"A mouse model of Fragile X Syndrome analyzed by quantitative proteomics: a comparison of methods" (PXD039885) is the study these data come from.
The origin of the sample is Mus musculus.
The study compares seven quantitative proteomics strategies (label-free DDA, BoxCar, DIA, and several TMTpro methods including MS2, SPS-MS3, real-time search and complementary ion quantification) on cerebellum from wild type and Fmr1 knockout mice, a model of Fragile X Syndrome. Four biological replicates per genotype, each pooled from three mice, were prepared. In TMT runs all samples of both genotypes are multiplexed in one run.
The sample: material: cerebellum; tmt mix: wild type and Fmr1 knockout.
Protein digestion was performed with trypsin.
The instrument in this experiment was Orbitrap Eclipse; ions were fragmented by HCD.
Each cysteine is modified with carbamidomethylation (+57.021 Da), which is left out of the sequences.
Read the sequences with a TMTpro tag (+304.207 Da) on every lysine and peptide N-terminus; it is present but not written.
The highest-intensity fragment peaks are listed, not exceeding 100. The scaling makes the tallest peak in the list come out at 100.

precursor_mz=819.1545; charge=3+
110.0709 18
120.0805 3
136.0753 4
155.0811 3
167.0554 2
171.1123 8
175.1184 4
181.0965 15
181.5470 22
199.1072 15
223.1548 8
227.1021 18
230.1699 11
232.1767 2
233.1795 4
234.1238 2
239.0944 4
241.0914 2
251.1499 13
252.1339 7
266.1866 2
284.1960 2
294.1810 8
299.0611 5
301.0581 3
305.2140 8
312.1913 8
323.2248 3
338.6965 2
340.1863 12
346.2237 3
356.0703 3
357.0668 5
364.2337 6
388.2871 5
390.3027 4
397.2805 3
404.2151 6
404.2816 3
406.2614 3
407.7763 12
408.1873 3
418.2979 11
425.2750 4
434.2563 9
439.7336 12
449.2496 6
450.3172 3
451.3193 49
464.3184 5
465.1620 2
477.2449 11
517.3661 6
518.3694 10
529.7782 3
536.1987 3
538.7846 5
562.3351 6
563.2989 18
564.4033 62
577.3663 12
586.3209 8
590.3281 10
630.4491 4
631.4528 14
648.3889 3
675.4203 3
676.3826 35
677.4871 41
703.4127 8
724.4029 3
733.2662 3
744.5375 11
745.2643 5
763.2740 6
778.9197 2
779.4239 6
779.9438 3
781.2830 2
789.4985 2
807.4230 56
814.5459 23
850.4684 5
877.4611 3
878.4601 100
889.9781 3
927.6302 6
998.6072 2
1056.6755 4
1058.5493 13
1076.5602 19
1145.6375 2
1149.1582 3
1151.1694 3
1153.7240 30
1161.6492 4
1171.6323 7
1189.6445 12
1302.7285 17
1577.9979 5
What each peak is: [(451.32, "y1 +K"), (564.40, "y2 +L"), (677.49, "y3 +L"), (814.55, "y4 +H"), (407.78, "y4++"), (927.63, "y5 +L"), (464.32, "y5++"), (1056.68, "y6 +E"), (1153.72, "y7 +P"), (577.37, "y7++"), (1578.00, "y11"), (789.50, "y11++"), (434.26, "b1 +E"), (563.30, "b2 +E"), (676.38, "b3 +L"), (807.42, "b4 +M"), (878.46, "b5 +A"), (1076.56, "b7 +PT"), (1189.64, "b8 +L"), (1302.73, "b9 +L"), (889.98, "b13++"), (1058.55, "b7-H2O"), (1171.63, "b8-H2O"), (406.26, "a1"), (648.39, "a3"), (779.42, "a4"), (850.47, "a5"), (1161.65, "a8"), (171.11, "internal PT-CO"), (181.10, "internal PT-H2O"), (199.11, "internal PT"), (223.15, "internal LH-CO"), (227.10, "internal PE"), (251.15, "internal LH"), (294.18, "internal PTL-H2O"), (312.19, "internal PTL"), (340.19, "internal LPE"), (364.23, "internal LHL"), (425.28, "internal PTLL"), (477.24, "internal PELH"), (590.33, "internal PELHL"), (703.41, "internal PELHLL"), (110.07, "imm(H)"), (305.21, "tag ion")]
Candidates, best first:
1. EELMAPTLLPELHLLK - almost certain, 99%
Mods: only the fixed ones
Formula: C101[13C]14H193N21[15N]4O30S
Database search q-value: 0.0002
Protein match: Anaphase-promoting complex subunit 1 (Anapc1, P53995)
Protein's organism: Mus musculus
Precursor neutral mass: 2454.442 Da
Residues the ladder does not order: P6-T7